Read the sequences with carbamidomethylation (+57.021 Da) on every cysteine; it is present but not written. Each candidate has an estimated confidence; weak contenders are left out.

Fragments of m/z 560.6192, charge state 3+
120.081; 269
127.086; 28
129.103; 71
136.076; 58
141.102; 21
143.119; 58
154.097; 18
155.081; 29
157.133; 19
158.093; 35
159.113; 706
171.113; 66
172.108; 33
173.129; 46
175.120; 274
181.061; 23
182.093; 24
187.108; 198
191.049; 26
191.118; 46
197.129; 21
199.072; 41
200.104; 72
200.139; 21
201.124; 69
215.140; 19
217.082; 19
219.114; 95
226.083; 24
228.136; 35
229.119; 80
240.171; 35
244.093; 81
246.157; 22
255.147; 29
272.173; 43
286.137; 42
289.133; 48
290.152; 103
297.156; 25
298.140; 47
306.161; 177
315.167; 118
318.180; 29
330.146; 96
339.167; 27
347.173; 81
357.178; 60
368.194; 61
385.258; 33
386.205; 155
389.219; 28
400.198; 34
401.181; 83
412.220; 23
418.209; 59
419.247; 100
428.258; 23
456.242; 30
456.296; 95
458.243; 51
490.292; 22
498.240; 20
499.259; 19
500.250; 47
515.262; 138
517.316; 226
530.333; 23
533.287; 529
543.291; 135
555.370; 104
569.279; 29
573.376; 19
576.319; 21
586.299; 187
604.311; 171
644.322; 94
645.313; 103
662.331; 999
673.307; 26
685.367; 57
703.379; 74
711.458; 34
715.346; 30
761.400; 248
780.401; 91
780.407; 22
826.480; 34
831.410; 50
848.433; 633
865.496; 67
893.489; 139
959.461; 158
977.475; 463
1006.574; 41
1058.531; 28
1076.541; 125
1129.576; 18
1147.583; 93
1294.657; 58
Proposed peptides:
1. SVQAFAVESVENIMR, confident
PTMs: none | Chemical formula: C72H118N20O24S | Monoisotopic mass: 1678.8349 Da | Intensity explained: 76% | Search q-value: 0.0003 | Observed mass: 1678.836 Da | Stretches of unproven order: S1-V2, F5-A6
Peak annotations: 120.081 imm(F), 143.119 int AV-CO, 158.093 y1-NH3, 159.113 a2, 171.113 int AV, 172.108 int QA-CO, 175.120 y1, 187.108 b2, 191.118 int AF-CO, 199.072 int ES-H2O, 200.104 int QA, 200.139 int VQ-CO, 201.124 int VE-CO, 217.082 int ES, 219.114 int AF, 226.083 int EN-H2O, 228.136 int VQ, 229.119 int VE, 244.093 int EN, 289.133 y2-NH3, 290.152 int AFA, 297.156 b3-H2O, 298.140 b3-NH3, 306.161 y2, 315.167 b3, 318.180 int FAV, 339.167 int ENI-H2O, 347.173 int QAF, 357.178 int ENI, 368.194 b4-H2O, 386.205 b4, 389.219 int AFAV, 418.209 int QAFA, 419.247 y3, 515.262 b5-H2O, 533.287 y4, 576.319 a6, 586.299 b6-H2O, 604.311 b6, 644.322 y5-H2O, 662.331 y5, 685.367 b7-H2O, 703.379 b7, 761.400 y6, 831.410 y7-NH3, 848.433 y7, 959.461 y8-H2O, 977.475 y8, 1058.531 y9-H2O, 1076.541 y9, 1129.576 y10-H2O, 1294.657 y11

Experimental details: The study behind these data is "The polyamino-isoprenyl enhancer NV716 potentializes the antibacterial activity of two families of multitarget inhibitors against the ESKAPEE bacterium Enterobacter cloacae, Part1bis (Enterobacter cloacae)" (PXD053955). The sample was taken from Enterobacter cloacae. Sample conditions: strain: ATCC 23355; material: cell lysate; extract: streptavidin enrichment of click-labelled proteins. The protease used was trypsin. The mass spectrometer was Q Exactive Plus. These are deconvoluted peaks, so an ion of higher charge, the precursor included, can appear at its 1+ m/z.